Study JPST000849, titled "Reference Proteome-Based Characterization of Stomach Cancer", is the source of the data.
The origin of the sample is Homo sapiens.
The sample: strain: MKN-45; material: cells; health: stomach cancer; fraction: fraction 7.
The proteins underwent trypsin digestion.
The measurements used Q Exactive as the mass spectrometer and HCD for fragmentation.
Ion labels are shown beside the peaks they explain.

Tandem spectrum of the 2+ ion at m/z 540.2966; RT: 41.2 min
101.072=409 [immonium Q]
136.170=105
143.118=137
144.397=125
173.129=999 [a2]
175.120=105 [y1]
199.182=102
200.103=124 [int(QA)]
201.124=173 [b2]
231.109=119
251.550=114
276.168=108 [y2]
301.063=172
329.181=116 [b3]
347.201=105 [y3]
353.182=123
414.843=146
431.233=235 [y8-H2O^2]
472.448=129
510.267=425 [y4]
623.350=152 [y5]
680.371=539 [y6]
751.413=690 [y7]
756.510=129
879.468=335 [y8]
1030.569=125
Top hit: SIQAGIYATR - very strong, 99%
Intensity explained: 75%
Backbone bonds with an ion: 8 of 9
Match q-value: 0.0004
Protein match: Sorbitol dehydrogenase (SORD, Q00796)
Residues: 256-265
Taxon: Homo sapiens
Peptide ends: one end was not made by the enzyme
Order taken from the database: S1-I2